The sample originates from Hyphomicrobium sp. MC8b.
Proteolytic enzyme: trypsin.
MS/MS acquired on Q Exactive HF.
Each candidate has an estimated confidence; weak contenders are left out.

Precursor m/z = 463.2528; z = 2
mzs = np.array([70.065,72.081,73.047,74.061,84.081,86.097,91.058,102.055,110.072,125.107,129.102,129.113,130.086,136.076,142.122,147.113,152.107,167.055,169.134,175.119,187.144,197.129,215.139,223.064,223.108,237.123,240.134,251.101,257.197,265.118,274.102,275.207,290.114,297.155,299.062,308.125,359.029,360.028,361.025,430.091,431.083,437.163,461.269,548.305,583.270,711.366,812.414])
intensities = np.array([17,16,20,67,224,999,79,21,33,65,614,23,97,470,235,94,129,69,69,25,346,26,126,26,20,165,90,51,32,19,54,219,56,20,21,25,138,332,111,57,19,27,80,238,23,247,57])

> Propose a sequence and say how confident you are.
{"LTYSGEKK": 0.99}

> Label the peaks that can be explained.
{"74.061": "immonium T", "84.081": "immonium K-NH3", "86.097": "immonium L/I", "102.055": "immonium E", "129.102": "y1-H2O", "130.086": "y1-NH3", "136.076": "immonium Y", "147.113": "y1", "187.144": "a2", "197.129": "b2-H2O", "215.139": "b2", "223.108": "int YS-CO", "237.123": "int TY-CO", "251.101": "int YS", "257.197": "y2-H2O", "265.118": "int TY", "274.102": "int SGE", "275.207": "y2", "290.114": "int YSG-H2O", "308.125": "int YSG", "437.163": "int YSGE", "461.269": "y4", "548.305": "y5", "711.366": "y6", "812.414": "y7"}

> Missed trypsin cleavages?
1 missed: after K7.

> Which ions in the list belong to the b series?
b2.

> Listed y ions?
y1, y2, y4, y5, y6 and y7.

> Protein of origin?
ATP-dependent RNA helicase SUPV3L1/SUV3 (SAMN04488557_3139, A0A1I7NS09, Hyphomicrobium facile), residues 156 to 163.